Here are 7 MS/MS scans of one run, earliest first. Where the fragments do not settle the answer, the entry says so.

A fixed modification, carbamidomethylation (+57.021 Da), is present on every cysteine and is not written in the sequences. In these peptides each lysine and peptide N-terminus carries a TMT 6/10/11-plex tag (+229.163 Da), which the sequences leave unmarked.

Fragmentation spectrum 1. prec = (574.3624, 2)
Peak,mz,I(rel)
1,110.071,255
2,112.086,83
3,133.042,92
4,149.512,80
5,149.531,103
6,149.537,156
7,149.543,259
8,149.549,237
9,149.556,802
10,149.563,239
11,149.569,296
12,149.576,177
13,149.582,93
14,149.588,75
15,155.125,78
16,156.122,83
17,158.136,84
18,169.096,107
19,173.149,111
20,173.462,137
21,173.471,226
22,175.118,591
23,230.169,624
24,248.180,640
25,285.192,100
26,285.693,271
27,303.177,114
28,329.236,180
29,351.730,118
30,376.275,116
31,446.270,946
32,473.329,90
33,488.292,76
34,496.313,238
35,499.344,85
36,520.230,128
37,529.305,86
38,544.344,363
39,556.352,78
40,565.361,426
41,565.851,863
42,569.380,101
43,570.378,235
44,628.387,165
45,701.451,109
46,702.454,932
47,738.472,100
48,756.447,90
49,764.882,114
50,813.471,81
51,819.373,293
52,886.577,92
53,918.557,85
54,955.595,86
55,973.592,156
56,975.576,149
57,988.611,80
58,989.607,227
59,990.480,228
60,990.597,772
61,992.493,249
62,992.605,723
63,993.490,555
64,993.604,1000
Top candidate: no confident match

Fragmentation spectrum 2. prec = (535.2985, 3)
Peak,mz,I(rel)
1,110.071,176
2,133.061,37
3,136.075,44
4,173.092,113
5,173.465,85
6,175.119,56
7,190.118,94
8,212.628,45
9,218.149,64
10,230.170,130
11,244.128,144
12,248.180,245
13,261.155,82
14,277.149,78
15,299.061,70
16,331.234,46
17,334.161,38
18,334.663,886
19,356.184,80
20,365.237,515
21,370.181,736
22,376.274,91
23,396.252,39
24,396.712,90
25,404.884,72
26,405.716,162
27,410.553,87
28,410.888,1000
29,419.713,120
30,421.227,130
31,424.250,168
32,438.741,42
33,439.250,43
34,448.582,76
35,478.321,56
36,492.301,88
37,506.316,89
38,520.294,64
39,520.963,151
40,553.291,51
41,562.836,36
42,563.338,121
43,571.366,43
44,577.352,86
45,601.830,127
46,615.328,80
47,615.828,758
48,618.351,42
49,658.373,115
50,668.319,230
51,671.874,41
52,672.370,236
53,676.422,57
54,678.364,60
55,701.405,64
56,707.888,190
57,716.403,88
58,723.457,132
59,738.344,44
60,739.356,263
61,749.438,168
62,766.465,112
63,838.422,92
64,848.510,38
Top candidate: no reliable match

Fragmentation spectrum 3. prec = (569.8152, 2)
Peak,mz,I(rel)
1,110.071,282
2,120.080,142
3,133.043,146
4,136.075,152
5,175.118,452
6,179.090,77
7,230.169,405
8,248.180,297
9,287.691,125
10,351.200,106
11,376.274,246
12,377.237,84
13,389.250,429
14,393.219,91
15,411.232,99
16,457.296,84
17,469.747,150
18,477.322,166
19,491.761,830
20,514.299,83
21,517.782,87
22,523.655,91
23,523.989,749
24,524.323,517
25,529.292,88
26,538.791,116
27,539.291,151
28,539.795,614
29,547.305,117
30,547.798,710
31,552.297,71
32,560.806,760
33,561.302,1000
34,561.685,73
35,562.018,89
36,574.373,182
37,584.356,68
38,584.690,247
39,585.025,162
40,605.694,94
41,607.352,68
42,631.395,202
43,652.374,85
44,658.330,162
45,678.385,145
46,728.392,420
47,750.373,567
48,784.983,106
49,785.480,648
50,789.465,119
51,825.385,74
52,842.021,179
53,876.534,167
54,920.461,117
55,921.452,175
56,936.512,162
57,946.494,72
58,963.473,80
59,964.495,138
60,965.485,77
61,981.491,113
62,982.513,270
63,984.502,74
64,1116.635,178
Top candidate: no confident match

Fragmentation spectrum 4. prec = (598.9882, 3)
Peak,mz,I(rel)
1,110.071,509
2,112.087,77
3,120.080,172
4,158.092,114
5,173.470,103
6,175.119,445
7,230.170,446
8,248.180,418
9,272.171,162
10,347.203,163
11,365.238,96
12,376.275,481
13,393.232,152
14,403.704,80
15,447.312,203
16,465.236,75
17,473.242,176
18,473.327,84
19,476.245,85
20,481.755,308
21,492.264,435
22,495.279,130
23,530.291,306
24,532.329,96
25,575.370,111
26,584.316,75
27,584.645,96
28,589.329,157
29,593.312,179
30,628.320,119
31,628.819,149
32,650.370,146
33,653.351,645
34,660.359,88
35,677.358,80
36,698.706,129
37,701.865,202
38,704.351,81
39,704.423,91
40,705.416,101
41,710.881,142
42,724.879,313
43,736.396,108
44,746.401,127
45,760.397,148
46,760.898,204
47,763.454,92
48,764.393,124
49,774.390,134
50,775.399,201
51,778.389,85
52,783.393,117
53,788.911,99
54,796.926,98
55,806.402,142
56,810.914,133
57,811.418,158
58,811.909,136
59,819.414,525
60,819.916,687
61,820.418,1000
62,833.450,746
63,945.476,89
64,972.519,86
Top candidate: YHFERPFLEATR - 0.99
Elemental formula: C81[13C]4H124N21[15N]O21
Protein: Cullin-1 (CTHT_0039150, G0S3W8)
Protein's organism: Chaetomium thermophilum
Annotated peaks: immonium H (110.07), immonium R-17 (112.09), immonium F (120.08), y1-17 (158.09), y1 (175.12), tag ion (230.17), y3 (347.20), a1 (365.24), b1 (393.23), b4^2 (403.70), b5-17^2 (473.24), y4 (476.25), b5^2 (481.76), y8^2 (495.28), b2 (530.29), y5 (589.33), p-17^3 (593.31), b8^2 (660.36), b3 (677.36), y11^2 (701.87), b9^2 (724.88), y6 (736.40), b10^2 (760.40), b10^2 iso1 (760.90), b4 (806.40), b11^2 (810.91), b11^2 iso1 (811.42), y7 (833.45), b5-17 (945.48), y8-17 (972.52)

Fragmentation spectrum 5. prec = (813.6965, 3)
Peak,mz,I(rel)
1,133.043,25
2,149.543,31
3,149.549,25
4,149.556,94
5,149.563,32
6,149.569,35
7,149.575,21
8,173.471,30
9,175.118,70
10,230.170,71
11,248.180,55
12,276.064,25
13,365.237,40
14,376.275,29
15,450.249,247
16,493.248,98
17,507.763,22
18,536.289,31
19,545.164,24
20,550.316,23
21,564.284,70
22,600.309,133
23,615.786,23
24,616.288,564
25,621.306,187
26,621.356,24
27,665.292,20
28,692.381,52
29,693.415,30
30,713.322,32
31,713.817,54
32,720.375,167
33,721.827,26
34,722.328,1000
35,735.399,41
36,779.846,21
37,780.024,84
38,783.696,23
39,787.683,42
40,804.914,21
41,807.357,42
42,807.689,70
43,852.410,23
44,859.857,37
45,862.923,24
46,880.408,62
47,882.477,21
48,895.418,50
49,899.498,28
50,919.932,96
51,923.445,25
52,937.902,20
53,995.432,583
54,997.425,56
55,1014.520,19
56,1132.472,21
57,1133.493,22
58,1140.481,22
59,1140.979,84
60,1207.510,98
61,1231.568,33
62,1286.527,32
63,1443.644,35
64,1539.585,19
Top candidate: none found

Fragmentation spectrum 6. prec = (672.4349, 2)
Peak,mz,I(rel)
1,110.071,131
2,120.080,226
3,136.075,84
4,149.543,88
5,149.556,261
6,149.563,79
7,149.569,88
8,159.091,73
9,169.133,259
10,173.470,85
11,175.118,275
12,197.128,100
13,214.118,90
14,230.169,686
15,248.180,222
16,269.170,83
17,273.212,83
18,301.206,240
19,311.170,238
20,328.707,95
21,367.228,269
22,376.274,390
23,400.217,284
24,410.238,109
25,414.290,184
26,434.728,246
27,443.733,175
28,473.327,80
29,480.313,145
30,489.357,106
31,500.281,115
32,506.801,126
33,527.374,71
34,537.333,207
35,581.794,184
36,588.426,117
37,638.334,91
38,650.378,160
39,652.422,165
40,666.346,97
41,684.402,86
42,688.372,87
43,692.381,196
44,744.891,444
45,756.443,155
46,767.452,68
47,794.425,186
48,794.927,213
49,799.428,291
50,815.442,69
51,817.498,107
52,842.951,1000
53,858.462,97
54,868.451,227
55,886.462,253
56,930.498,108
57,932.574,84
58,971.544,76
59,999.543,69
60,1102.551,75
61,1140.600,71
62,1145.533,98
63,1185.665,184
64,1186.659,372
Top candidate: ALINDVLK - 0.80
Annotated peaks: tag ion (230.17), a1 (273.21), b1 (301.21), y1 (376.27), b2 (414.29), y2 (489.36), b3 (527.37), y3 (588.43), b5 (756.44), y5 (817.50)

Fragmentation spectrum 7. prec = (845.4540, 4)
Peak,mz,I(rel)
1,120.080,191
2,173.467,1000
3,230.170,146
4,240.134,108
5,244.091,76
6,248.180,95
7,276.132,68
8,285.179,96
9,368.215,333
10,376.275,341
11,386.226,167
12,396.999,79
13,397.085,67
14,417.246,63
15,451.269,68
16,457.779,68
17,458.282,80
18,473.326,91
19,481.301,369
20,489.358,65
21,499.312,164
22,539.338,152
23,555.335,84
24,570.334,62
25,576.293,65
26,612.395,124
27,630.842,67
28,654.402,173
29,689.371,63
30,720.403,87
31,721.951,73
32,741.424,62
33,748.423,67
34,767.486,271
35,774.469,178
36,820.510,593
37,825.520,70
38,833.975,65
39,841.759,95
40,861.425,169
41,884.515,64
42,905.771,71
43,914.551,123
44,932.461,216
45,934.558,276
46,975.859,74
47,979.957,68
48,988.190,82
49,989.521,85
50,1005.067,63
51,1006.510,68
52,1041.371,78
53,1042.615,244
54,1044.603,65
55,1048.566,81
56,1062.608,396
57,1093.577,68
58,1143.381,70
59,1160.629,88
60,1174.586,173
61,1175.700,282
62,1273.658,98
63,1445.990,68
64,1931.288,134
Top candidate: VPEVLFQPAAIAGVDQAGLVEIAGDILCQR - 0.90
Elemental formula: C148[13C]4H249N38[15N]O45S
Protein: Uncharacterized protein (CTHT_0032660, G0S589)
Protein's organism: Chaetomium thermophilum
Annotated peaks: immonium F (120.08), tag ion (230.17), int(PAA) (240.13), int(AGD) (244.09), b3 (555.34), y4 (576.29), b4 (654.40), y5 (689.37), b5 (767.49), y7 (861.43), b6 (914.55), y8 (932.46), b7 (1042.62), y10 (1174.59), y11 (1273.66)

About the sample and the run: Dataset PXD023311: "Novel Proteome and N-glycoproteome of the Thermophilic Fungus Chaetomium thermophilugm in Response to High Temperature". Organism: Thermochaetoides thermophila. Sample conditions: strain: CGMCC 3.17990; material: mycelium; medium: CCM medium; time: 3 days growth; temperature: 30, 50 and 55 °C mixed in one TMT set; fraction: 14. Proteins were proteolysed with trypsin. Fragment spectra were generated by HCD and measured on Q Exactive Plus.